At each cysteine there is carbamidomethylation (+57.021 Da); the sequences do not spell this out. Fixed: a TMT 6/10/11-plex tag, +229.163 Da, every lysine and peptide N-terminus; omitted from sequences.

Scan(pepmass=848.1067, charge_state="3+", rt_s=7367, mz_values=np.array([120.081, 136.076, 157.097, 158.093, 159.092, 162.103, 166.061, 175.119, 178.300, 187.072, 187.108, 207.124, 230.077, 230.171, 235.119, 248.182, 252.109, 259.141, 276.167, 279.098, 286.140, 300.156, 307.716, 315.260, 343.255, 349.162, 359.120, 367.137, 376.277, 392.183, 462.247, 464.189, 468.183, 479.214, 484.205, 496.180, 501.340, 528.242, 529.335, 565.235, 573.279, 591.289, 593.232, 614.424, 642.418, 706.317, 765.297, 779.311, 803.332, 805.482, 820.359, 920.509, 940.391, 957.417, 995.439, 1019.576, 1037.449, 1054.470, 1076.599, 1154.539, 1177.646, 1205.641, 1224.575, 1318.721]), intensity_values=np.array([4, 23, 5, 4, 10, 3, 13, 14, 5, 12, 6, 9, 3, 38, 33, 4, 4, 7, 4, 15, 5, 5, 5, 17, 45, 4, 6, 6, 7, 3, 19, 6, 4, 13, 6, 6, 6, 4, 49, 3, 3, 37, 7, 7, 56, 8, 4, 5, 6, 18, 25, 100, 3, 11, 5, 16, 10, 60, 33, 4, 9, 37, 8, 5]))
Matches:
#1 IWIYDVGELAVPHNDEWTR - very high
Mods: only the fixed ones
Theoretical neutral mass: 2541.2855 Da
Share of listed intensity explained: 92%
Backbone bonds with an ion: 17 of 18
Source protein: Cytoplasmic dynein 1 intermediate chain 1 (Dync1i1, O88485)
Protein positions: 585-603
Organism: Mus musculus
Order not fixed by the main ion series: A10-V11
Peaks accounted for:
* 920.509 = b5
* 1054.470 = y8
* 642.418 = b3
* 529.335 = b2
* 343.255 = b1
* 230.171 = whole tag
* 1205.641 = b8
* 591.289 = y4
* 235.119 = internal-PH
* 1076.599 = b7
* 820.359 = y6
* 136.076 = imm. Y
* 462.247 = y3
* 805.482 = b4
* 315.260 = a1
* 1019.576 = b6
* 279.098 = internal-YD
* 175.119 = y1
* 479.214 = y7 2+
* 187.072 = internal-GE
* 957.417 = y7
* 1037.449 = y8-NH3
* 159.092 = imm. W
* 1177.646 = a8
* 207.124 = internal-PH-CO
* 1224.575 = y10
* 706.317 = y5
* 614.424 = a3
* 259.141 = y2-NH3
* 593.232 = internal-PHNDE
* 367.137 = internal-HND
* 359.120 = internal-NDE
* 501.340 = a2
* 496.180 = internal-HNDE
* 464.189 = internal-PHND
* 803.332 = y6-NH3
* 1318.721 = b9
* 286.140 = internal-VGE
* 157.097 = internal-VG
* 300.156 = internal-GEL
* 779.311 = internal-PHNDEW
* 276.167 = y2
* 158.093 = y1-NH3
* 252.109 = internal-HN
* 349.162 = internal-PHN
* 392.183 = internal-IYD
* 573.279 = y4-H2O
* 940.391 = y7-NH3
* 230.077 = internal-ND

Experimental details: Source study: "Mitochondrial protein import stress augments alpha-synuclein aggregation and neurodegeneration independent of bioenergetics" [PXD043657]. The material is from Mus musculus. Conditions of this sample: material: spinal cord, Triton X-100 insoluble fraction; extract: 0.5% Triton X-100 insoluble fraction. The proteins underwent trypsin digestion. MS used: Orbitrap Fusion Lumos.